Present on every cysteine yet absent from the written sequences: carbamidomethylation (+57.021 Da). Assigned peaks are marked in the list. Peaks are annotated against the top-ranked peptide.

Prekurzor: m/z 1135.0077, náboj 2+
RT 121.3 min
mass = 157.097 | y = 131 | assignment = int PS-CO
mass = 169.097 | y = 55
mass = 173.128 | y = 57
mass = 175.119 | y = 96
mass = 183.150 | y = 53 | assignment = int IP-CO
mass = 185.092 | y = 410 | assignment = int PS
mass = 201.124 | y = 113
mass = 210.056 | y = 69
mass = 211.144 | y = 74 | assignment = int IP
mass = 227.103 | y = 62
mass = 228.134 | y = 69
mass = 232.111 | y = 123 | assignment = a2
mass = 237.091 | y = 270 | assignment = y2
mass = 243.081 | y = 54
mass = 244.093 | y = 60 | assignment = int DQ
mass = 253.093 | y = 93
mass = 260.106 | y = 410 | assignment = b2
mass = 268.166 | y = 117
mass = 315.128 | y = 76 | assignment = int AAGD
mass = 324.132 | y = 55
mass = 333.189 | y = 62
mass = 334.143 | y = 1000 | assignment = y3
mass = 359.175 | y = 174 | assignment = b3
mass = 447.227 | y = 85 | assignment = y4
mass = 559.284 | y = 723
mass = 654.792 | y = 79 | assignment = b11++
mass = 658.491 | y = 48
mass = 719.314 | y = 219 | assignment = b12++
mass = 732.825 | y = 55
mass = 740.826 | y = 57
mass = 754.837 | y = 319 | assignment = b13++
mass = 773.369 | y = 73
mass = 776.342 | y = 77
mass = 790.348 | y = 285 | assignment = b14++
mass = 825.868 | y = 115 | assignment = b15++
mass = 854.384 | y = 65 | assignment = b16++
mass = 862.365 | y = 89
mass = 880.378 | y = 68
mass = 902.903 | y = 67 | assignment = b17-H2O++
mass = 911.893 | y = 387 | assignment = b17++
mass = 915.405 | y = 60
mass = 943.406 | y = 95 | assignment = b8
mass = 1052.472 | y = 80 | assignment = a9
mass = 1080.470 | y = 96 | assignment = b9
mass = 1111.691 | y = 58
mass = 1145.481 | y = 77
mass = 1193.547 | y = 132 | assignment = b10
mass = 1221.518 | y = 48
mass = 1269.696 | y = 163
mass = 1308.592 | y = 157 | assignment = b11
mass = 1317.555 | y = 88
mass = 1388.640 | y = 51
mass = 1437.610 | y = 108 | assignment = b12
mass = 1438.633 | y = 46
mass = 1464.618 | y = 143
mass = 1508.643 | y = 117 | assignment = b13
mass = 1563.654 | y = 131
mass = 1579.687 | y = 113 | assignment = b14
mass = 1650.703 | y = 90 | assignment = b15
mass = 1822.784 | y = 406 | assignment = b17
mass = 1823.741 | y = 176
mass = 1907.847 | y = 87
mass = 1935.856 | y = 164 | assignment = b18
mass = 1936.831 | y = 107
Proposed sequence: VCVFGDQHHLDEAAAGDIPSM
Chance of being right: 99%
Modifications: only the fixed ones; Chemical formula: C96H145N27O33S2; Theoretical neutral mass: 2267.9940 Da; Precursor mass error: +3.0 ppm; Intensity explained: 64%; Measured neutral mass: 2268.001 Da; Specificity: one end was not made by the enzyme

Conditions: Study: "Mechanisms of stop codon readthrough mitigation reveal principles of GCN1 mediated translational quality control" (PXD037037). Species in the dataset: Caenorhabditis elegans and Homo sapiens. The digest was prepared with trypsin. Spectra were recorded on Q Exactive HF using HCD fragmentation.